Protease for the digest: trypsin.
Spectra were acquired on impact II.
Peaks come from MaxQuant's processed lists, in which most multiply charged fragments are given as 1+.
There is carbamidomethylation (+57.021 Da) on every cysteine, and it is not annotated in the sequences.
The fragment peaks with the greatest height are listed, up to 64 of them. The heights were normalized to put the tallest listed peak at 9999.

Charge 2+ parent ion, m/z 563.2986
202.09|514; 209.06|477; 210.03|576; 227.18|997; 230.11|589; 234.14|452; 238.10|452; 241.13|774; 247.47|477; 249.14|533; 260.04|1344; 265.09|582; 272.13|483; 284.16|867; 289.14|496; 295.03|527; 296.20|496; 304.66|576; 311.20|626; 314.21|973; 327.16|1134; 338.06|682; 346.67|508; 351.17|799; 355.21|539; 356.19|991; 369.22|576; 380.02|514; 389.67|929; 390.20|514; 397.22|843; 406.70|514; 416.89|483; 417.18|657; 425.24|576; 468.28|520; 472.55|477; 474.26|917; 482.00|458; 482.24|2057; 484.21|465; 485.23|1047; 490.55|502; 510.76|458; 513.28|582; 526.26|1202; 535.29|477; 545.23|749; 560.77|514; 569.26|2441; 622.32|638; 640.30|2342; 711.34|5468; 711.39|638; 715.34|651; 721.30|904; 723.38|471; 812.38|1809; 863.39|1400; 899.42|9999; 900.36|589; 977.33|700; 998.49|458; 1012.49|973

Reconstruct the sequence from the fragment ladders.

Converting the precursor at m/z 563.2986 (2+) to neutral mass gives 1124.583 Da.

y series, C-terminal end first, starting from the mass of water plus a proton (19.018):
y ion 482.24: +463.22 = a gap (residues unknown)
y ion 569.26: +87.02 = S
y ion 640.30: +71.04 = A
y ion 711.34: +71.04 = A
y ion 812.38: +101.04 = T
y ion 899.42: +87.04 = S
y ion 1012.49: +113.07 = L/I
What remains between the final y ion and the whole peptide (MH+)? 113.10 = L/I

Reading from the N-terminal end, the b series starts at a proton (1.007):
b2 227.18: +226.17 = maybe L/I + L/I
b3 314.21: +87.03 = S

From these steps alone: LLSTAAS{463.22}. Mass does not tell L from I, so L stands for either.

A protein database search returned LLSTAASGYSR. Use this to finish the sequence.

- GYSR: calculated 463.218, observed 463.22
The peptide's calculated mass is 1124.583 Da.

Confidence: 0.99
Peak annotations: b2 at 227.18; internal AAS at 230.11; b3-18 at 296.20; b3 at 314.21; y8(2+) at 406.70; b5-18 at 468.28; y4 at 482.24; y5 at 569.26; y6 at 640.30; y7 at 711.34; y8 at 812.38; y9 at 899.42; y10 at 1012.49